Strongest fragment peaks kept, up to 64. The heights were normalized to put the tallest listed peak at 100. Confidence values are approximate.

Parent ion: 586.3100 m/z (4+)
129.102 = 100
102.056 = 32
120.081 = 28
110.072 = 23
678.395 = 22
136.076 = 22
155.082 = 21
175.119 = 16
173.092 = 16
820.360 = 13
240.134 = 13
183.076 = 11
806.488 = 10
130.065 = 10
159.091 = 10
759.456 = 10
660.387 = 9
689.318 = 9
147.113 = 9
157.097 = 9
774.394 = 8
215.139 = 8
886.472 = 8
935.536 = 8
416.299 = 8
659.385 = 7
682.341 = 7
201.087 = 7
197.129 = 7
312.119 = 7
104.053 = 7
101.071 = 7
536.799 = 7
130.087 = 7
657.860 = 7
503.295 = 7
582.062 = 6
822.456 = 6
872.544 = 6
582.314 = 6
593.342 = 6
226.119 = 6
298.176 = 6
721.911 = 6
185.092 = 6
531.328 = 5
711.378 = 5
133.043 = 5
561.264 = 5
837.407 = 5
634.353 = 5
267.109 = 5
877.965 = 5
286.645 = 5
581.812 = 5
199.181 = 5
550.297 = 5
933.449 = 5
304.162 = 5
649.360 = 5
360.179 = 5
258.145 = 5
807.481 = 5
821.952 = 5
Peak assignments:
147.113,y(1)
416.299,y(3)
531.328,y(4)
678.395,y(5)
806.488,y(6)
935.536,y(7)
536.799,y(8)²⁺
593.342,y(9)²⁺
657.860,y(10)²⁺
721.911,y(11)²⁺
821.952,y(13)²⁺
886.472,y(14)²⁺
201.087,b(2)
129.102,y(1)-H2O
130.087,y(1)-NH3
660.387,y(5)-H2O
877.965,y(14)-NH3²⁺
183.076,b(2)-H2O
312.119,b(3)-H2O
682.341,b(6)-H2O
102.056,a(1)
173.092,a(2)
581.812,precursor-H2O⁴⁺
582.062,precursor-NH3⁴⁺
240.134,int(KE-H2O)
258.145,int(KE)
267.109,int(HE)
110.072,immonium H
120.081,immonium F
582.314,precursor-NH3⁴⁺ M+1
822.456,y(13)²⁺ M+1
What it could be:
1. EAELKEAEKELHEKFDRLK (90%)
PTMs: none; Formula: C103H168N28O34; Monoisotopic mass: 2341.2278 Da; Intensity explained: 61%; Bond coverage: 13 of 18; From protein: Septin-6 (SEPTIN6, Q14141); Neutral mass: 2341.211 Da; Order taken from the database: E1-A2, E3-K5, A7-E8, R17-L18

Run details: The sample was taken from Homo sapiens. Sample conditions: material: peripheral blood mononuclear cells; treatment: inflammatory stimulation; extract: nuclear proteins; method: Q Exactive LC-MS/MS. The proteins had been digested by trypsin. The peptide ions were fragmented by HCD.